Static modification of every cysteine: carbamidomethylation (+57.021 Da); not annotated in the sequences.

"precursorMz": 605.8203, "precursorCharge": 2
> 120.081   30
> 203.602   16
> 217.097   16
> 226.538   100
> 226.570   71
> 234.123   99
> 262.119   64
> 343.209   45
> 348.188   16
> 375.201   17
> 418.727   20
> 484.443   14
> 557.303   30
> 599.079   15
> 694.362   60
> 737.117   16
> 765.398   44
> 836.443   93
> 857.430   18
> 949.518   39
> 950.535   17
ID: NFIAAHVDAPR - confident, 99%
Precursor error: +0.5 ppm | Share of listed intensity explained: 64% | Protein match: M18 family aminopeptidase (SAMN02745226_00686, A0A1M7SBR1) | Position in protein: 83-93 | Protein's organism: Fervidobacterium gondwanense
Assignments: F immonium = 120.081, a2 = 234.123, b2 = 262.119, y3 = 343.209, b3 = 375.201, y8²⁺ = 418.727, y5 = 557.303, y6 = 694.362, y7 = 765.398, y8 = 836.443, y9 = 949.518

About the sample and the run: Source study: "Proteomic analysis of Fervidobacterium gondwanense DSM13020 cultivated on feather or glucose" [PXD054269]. The origin of the sample is Fervidobacterium gondwanense DSM 13020. Sample conditions: strain: DSM 13020; genome: CP126501. Enzyme used for proteolysis: trypsin. MS used: Orbitrap Exploris 480.